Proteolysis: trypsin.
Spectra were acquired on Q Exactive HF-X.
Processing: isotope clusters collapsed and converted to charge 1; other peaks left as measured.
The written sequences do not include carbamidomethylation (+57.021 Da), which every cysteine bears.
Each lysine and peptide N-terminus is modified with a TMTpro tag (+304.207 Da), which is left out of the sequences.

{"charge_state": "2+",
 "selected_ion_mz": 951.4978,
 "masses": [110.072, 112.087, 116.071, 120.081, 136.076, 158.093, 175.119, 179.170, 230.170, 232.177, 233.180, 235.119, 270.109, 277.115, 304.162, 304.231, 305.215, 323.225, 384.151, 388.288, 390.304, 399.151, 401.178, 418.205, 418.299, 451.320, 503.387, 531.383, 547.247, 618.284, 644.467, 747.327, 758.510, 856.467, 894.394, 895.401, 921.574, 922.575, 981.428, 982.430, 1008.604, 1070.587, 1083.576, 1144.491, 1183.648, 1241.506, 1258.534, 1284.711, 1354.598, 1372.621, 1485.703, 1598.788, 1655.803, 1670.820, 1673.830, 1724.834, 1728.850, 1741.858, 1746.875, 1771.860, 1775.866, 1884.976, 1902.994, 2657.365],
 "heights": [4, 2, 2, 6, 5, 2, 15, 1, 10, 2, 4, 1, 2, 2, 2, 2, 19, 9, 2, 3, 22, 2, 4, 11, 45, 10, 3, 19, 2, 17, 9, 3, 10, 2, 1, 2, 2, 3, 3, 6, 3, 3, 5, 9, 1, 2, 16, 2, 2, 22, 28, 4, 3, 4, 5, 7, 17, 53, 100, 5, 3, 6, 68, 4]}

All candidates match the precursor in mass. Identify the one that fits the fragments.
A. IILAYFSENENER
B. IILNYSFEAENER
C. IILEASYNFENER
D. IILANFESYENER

Candidate B: IILNYSFEAENER.

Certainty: 99%
Annotation: 175.119 is y1 +R, 304.162 is y2 +E, 418.205 is y3 +N, 547.247 is y4 +E, 618.284 is y5 +A, 747.327 is y6 +E, 894.394 is y7 +F, 981.428 is y8 +S, 1144.491 is y9 +Y, 1258.534 is y10 +N, 418.299 is b1 +I, 531.383 is b2 +I, 644.467 is b3 +L, 758.510 is b4 +N, 921.574 is b5 +Y, 1008.604 is b6 +S, 1284.711 is b8 +FE, 158.093 is y1-NH3, 401.178 is y3-NH3, 1241.506 is y10-NH3, 1354.598 is y11-NH3, 390.304 is a1, 503.387 is a2, 112.087 is immonium R-NH3, 120.081 is immonium F, 136.076 is immonium Y, 305.215 is intact tag